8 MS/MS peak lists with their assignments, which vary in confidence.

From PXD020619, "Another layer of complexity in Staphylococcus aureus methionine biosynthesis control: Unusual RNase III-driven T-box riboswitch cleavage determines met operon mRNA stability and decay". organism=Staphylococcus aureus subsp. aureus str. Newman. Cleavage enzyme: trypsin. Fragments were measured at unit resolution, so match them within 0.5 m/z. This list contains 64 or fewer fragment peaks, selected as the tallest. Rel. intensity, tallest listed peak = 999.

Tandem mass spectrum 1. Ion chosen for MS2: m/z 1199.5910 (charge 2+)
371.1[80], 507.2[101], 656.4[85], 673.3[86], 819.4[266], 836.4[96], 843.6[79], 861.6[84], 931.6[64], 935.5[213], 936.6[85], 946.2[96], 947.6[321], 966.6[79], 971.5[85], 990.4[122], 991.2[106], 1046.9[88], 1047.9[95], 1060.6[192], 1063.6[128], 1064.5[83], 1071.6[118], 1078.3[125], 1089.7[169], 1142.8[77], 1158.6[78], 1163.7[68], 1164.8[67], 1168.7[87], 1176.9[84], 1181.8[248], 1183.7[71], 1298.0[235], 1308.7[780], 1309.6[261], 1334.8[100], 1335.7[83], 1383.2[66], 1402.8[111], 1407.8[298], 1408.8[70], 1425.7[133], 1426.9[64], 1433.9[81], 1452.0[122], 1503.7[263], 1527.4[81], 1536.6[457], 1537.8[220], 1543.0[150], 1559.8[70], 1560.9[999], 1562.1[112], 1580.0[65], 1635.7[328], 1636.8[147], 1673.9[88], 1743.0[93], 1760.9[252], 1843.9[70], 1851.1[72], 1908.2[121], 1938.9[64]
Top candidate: no confident match

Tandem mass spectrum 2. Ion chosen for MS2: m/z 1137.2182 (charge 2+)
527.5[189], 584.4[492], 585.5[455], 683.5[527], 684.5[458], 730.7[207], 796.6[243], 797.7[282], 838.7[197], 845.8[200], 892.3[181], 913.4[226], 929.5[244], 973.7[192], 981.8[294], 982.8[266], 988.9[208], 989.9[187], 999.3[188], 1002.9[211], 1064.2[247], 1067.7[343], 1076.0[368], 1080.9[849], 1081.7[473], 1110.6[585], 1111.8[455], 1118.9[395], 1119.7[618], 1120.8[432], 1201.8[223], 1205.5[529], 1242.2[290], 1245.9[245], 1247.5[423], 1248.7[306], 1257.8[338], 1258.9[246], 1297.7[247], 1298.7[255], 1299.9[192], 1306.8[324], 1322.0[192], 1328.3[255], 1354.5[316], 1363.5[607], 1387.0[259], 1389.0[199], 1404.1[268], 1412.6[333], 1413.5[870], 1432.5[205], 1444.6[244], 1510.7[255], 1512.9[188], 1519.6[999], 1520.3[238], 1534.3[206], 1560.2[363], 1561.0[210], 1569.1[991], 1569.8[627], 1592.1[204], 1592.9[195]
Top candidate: unknown

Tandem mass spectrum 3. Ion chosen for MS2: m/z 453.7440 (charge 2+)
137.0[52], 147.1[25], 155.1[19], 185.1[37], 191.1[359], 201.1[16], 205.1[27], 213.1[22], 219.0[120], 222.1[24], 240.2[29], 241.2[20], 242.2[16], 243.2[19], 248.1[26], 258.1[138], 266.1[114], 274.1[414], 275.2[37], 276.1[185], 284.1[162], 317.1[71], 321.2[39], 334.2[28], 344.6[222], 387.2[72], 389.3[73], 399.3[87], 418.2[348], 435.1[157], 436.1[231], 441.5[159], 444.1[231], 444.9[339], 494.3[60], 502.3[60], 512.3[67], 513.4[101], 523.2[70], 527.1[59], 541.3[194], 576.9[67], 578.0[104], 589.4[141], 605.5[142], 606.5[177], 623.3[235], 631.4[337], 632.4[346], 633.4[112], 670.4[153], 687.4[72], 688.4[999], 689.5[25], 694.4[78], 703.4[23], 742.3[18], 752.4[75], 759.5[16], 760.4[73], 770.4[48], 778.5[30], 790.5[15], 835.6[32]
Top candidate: unassigned

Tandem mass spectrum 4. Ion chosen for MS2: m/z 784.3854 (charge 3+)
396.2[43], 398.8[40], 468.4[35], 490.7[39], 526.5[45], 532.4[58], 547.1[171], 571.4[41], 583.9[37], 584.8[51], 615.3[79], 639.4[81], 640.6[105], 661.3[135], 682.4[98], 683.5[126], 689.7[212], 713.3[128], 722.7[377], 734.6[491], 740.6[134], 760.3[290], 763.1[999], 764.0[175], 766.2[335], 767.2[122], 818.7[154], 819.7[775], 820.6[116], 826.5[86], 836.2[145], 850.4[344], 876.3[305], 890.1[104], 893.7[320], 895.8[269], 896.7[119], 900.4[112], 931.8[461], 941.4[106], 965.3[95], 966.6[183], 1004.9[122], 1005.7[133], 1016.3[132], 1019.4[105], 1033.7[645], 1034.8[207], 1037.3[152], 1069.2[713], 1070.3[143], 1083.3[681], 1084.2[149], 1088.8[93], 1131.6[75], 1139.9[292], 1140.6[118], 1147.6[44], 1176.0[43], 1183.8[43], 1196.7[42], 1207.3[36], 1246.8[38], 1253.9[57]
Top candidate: unidentified

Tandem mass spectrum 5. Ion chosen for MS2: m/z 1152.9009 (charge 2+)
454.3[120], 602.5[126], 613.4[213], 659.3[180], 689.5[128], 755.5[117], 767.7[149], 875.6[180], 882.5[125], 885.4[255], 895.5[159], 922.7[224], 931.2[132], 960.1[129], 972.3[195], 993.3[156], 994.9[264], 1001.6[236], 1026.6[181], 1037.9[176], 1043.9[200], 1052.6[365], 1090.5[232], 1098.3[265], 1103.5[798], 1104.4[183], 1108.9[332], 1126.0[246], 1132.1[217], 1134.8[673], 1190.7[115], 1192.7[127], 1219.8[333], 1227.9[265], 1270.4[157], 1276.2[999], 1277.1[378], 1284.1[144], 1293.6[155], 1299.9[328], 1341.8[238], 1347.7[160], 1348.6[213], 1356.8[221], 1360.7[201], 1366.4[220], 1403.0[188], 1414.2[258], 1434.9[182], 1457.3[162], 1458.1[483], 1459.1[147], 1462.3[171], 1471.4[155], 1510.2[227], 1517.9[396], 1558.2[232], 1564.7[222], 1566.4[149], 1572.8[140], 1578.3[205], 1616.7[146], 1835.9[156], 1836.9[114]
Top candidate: no confident match

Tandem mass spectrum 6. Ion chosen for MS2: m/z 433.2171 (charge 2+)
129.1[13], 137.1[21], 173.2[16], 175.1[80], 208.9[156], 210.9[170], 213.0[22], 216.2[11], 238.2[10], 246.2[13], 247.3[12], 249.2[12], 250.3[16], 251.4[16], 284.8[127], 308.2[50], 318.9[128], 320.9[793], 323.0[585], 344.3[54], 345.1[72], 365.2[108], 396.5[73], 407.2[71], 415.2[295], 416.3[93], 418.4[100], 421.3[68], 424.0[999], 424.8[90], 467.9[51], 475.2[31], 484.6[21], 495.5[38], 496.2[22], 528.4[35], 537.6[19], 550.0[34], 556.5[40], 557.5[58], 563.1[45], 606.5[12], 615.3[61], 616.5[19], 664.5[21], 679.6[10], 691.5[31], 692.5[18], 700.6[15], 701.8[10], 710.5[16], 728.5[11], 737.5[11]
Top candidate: unknown

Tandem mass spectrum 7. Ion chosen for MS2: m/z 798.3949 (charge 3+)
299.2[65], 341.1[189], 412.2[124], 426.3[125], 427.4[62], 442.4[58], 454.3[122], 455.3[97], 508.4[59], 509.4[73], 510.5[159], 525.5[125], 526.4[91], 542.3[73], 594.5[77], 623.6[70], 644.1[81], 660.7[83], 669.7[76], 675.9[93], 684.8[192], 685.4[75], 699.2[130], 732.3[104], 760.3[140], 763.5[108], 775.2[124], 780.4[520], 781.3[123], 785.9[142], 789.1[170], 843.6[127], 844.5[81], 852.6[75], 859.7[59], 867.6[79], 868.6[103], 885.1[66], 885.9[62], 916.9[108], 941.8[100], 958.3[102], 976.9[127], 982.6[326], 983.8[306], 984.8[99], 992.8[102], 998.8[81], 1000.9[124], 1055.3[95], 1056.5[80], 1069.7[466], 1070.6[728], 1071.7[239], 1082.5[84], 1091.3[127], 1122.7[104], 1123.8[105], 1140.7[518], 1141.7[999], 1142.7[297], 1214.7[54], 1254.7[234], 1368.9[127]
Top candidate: not identified

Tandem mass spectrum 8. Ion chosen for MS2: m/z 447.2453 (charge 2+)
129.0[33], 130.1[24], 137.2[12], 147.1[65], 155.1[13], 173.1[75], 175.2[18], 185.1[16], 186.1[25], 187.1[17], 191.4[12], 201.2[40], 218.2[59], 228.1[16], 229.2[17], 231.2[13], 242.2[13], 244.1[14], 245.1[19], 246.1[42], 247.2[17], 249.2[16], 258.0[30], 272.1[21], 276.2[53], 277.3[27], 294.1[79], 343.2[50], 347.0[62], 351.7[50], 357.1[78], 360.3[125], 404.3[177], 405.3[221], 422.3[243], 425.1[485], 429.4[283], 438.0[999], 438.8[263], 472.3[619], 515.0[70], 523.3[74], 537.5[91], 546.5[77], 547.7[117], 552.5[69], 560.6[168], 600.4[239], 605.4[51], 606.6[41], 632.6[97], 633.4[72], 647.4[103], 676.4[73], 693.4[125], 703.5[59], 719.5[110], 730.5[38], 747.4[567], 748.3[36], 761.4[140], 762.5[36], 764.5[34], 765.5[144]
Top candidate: TVRDQFK
Probability correct: 0.85
Alternatives: none
Molecular formula: C39H64N12O12; Bonds covered: 5 of 6
Matched peaks: 438.0 [precursor-18(2+)], 472.3 [b4], 747.4 [b6], 422.3 [y3], 600.4 [b5], 405.3 [y3-17], 404.3 [y3-18], 693.4 [y5], 719.5 [a6], 537.5 [y4], 294.1 [y2], 173.1 [a2], 676.4 [y5-17], 147.1 [y1], 276.2 [y2-18], 201.2 [b2], 748.3 [b6 iso1]